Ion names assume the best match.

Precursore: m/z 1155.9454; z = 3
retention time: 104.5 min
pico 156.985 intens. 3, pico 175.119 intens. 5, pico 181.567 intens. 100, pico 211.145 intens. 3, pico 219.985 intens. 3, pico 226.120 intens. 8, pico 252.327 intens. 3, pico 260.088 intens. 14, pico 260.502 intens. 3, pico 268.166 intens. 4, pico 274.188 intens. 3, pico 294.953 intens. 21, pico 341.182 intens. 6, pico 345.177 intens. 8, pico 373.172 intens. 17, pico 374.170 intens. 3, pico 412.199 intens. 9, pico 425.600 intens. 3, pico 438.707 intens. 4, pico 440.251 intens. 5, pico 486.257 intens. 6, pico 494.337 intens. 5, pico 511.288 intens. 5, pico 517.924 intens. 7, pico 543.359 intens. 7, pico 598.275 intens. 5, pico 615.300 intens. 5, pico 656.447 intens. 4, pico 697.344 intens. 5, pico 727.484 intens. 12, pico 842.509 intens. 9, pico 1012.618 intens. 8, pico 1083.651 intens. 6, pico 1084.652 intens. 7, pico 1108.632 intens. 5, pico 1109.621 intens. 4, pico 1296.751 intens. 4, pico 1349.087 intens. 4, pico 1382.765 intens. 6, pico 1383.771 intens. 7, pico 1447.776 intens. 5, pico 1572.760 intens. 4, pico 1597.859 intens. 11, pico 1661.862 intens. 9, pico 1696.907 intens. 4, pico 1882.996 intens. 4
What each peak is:
* 175.119 = y1 +R
* 274.188 = y2 +V
* 543.359 = y4 +K[Acetyl]V
* 656.447 = y5 +I
* 727.484 = y6 +A
* 842.509 = y7 +D
* 1012.618 = y8 +K[Acetyl]
* 1083.651 = y9 +A
* 1661.862 = y14
* 260.088 = b3 +SGD
* 373.172 = b4 +I
* 486.257 = b5 +I
* 615.300 = b6 +E
* 1108.632 = b10
* 1382.765 = y12-CH4SO
* 1597.859 = y14-CH4SO
* 1882.996 = y16-CH4SO
* 345.177 = a4
* 412.199 = int. PQW
* 494.337 = int. PLLK[Acetyl]
* 598.275 = int. PQWW
* 697.344 = int. PQWWV
* 1084.652 = y9+i
* 1383.771 = y12-CH4SO+i
First choice: SGDIIEPLLK[Acetyl]PQWWVSQSEM[Oxidation]AK[Acetyl]DAIK[Acetyl]VVR
Estimated confidence: very likely, 85%
Competing matches: none close
Mods: acetylation on K10, oxidation on M20, acetylation on K22 and acetylation on K26 | Precursor error: +3.7 ppm | Bonds covered: 14 of 28 | Organism: Saccharomyces cerevisiae

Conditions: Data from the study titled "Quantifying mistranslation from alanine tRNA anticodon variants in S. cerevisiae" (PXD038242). The specimen is from Saccharomyces cerevisiae. Digestion: trypsin. MS instrument: Orbitrap Eclipse | fragmentation: HCD.